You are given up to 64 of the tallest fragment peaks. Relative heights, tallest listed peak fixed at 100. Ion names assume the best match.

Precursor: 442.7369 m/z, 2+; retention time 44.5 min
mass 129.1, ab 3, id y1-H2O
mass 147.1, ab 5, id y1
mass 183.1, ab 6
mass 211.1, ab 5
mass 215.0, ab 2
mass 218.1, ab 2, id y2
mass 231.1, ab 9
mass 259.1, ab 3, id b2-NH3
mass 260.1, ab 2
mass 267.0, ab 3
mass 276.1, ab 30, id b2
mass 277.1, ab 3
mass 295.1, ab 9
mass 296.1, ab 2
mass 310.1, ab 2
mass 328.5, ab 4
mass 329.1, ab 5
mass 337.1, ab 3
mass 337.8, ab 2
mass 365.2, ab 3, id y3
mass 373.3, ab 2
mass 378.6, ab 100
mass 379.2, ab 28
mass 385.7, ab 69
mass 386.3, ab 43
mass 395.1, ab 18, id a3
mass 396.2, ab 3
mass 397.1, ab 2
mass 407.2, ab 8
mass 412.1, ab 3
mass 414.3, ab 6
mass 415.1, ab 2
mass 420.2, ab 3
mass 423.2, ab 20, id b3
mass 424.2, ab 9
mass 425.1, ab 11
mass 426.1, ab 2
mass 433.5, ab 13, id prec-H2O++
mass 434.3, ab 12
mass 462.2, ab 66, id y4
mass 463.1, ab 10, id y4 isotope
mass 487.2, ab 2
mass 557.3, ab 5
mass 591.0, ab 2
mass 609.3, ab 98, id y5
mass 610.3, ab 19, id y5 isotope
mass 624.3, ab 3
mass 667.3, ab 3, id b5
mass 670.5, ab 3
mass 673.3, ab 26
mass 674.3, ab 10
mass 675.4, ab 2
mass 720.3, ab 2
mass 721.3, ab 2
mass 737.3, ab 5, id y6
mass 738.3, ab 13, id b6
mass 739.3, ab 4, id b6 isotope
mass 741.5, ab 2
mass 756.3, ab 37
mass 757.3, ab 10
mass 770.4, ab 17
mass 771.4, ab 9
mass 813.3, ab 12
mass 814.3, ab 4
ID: FQFPFAK
Probability: 0.99
Also possible: none found
Modifications: none
Elemental formula: C46H61N9O9

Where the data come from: Sample details: run type: standard; material: synthetic tryptic peptide pool. These are CID spectra acquired on Orbitrap Fusion ETD. MS2 resolution: low (0.5 m/z tolerance). Sample: chemically synthesised peptides.